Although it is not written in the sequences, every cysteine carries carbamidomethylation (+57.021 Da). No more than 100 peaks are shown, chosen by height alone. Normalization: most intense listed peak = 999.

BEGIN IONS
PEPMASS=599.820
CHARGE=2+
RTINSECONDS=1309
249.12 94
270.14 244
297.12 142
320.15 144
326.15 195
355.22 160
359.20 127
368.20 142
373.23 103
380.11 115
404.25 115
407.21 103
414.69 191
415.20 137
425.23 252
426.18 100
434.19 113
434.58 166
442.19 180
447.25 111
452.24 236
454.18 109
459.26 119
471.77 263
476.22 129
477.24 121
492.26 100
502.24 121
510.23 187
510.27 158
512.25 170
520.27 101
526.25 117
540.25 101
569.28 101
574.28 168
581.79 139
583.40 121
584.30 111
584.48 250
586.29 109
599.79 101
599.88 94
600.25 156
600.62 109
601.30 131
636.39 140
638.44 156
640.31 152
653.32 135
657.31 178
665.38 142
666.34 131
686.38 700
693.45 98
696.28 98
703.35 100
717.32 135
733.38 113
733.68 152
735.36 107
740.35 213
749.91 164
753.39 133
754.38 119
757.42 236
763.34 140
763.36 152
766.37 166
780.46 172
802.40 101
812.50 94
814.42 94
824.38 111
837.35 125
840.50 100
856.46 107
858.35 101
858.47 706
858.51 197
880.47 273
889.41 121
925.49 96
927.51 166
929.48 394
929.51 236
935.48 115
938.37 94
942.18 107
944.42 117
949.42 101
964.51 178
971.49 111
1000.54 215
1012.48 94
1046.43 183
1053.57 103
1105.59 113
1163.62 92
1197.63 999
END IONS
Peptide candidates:
#1 TPAATAPELTAR: 80%
#2 none of these: 20%
Annotation: 270.14 = b(3), 492.26 = y(10)-NH3^2, 686.38 = y(6), 757.42 = y(7), 858.47 = y(8), 929.51 = y(9), 935.48 = b(10)-H2O, 1000.54 = y(10)

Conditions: Species listed for the study: Saccharomyces cerevisiae and Escherichia coli str. K-12 substr. W3110. Sample details: extract: newly synthesised protein eluate (amino acid-blocked streptavidin beads). Proteolytic enzyme: trypsin. What were the spectra measured on? Bruker Daltonics timsTOF series.